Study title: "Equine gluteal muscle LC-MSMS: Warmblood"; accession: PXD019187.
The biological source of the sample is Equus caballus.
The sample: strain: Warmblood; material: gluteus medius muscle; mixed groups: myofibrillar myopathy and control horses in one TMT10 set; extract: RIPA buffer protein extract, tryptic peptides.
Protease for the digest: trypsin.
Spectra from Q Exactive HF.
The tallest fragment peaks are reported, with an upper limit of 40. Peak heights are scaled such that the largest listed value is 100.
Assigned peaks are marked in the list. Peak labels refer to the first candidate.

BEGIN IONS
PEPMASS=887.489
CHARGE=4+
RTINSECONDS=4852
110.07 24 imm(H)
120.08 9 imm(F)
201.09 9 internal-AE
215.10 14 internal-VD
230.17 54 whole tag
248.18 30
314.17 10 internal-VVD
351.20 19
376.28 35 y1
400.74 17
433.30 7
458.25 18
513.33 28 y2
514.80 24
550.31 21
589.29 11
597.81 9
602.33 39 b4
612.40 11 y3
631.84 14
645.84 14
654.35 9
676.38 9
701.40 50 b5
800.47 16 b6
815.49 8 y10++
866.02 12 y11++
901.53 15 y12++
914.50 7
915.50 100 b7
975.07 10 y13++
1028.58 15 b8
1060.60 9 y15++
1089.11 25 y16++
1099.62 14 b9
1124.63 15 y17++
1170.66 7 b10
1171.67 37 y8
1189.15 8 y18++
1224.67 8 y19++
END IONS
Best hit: [TMT6plex]-EGSVVVDLAAEAGGNFATTK[TMT6plex]PGELYVHK[TMT6plex] (prob. 0.99)
Monoisotopic mass: 3545.9338 Da